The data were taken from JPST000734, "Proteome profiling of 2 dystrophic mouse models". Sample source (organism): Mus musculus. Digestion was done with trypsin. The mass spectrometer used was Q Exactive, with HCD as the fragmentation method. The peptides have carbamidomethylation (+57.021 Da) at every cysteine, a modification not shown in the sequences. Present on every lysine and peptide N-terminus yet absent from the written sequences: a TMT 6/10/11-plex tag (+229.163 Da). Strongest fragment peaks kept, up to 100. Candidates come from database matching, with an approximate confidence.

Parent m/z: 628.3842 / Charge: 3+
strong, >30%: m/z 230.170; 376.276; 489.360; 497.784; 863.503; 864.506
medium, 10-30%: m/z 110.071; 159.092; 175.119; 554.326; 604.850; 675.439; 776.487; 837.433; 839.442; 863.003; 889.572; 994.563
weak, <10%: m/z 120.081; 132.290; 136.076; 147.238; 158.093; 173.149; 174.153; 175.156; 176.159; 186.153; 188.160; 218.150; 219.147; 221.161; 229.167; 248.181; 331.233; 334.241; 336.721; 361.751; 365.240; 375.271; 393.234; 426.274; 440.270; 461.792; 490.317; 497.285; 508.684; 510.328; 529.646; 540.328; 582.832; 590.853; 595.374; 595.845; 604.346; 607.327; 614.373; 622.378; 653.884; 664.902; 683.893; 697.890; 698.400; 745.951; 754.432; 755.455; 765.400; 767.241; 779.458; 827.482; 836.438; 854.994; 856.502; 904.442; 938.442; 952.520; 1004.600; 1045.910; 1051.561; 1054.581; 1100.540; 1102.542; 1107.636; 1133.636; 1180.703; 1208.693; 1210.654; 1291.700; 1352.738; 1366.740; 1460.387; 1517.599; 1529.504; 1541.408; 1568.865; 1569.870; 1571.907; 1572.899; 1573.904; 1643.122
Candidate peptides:
1) YKEDLTWLK: 0.90
Mods: only the fixed ones
Elemental formula: C81[13C]12H146N15[15N]3O22
Calculated monoisotopic mass: 1882.1173 Da
Error: +7.2 ppm
Intensity explained: 54%
Cleavages seen: 8 of 8
Precursor neutral mass: 1882.131 Da
Order taken from the database: none
Labelled peaks: 497.784: b4++ | 230.170: tag ion | 376.276: y1 | 489.360: y2 | 604.850: b6++ | 675.439: y3 | 159.092: imm. W | 889.572: y5 | 776.487: y4 | 994.563: b4 | 554.326: b5++ | 595.845: b6-H2O++ | 393.234: b1 | 440.270: b3++ | 697.890: b7++ | 745.951: y8++ | 1208.693: b6 | 698.400: b7++ 13C | 622.378: parent-H2O+++ | 1004.600: y6 | 365.240: a1 | 1133.636: y7 | 136.076: imm. Y | 1180.703: a6 | 1107.636: b5 | 754.432: b8++